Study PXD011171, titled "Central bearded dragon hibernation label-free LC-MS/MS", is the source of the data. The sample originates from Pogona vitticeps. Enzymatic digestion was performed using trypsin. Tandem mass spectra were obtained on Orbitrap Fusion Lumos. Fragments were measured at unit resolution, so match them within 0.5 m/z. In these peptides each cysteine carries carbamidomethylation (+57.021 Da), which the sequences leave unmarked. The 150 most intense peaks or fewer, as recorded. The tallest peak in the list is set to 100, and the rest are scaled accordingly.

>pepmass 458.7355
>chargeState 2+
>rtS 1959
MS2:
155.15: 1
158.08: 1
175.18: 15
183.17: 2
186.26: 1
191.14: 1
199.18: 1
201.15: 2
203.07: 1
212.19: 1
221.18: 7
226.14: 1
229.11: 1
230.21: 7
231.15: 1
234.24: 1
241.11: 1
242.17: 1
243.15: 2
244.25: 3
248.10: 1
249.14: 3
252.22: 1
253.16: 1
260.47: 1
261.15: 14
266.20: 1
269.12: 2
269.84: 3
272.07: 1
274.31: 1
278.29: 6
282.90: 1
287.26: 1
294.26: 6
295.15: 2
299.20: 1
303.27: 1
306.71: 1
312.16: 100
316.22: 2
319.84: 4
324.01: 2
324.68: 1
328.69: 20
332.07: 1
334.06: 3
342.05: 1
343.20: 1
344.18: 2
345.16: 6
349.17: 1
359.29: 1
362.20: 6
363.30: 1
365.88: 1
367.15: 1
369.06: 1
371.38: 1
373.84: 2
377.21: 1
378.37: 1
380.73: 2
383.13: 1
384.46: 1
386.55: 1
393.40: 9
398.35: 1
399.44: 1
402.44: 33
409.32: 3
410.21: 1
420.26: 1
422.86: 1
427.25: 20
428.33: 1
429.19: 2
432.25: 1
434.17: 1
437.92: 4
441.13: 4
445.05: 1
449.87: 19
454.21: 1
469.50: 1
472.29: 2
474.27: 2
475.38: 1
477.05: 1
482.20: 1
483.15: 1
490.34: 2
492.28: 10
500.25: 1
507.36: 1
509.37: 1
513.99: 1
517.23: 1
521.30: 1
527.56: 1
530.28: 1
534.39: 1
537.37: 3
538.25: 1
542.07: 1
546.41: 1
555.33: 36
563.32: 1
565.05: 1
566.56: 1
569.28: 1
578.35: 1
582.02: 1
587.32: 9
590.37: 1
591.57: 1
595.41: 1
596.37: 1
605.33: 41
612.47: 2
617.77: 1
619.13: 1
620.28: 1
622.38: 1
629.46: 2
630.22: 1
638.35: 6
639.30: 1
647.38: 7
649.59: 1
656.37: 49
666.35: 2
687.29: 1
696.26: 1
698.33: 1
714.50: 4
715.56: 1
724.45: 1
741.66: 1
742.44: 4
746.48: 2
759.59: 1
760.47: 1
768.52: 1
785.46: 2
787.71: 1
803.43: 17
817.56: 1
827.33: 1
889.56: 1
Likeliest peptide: [+42.0106]-AFTKDHR
Probability correct: 0.99
Elemental formula: C40H61N13O12
Error: +0.2 ppm
Matched intensity: 72%
Cleavages seen: 6 of 6
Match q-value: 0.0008
Measured neutral mass: 915.456 Da
Ion assignments:
175.18 y(1)
261.15 b(2)
278.29 y(4)^2
312.16 y(2)
328.69 y(5)^2
345.16 b(3)-NH3
362.20 b(3)
363.30 b(3) 13C
393.40 y(6)-H2O^2
402.44 y(6)^2
427.25 y(3)
428.33 y(3) 13C
449.87 precursor-H2O^2
472.29 b(4)-H2O
490.34 b(4)
537.37 y(4)-H2O
538.25 y(4)-H2O 13C
555.33 y(4)
587.32 b(5)-H2O
605.33 b(5)
638.35 y(5)-H2O
639.30 y(5)-H2O 13C
656.37 y(5)
742.44 b(6)
785.46 y(6)-H2O
803.43 y(6)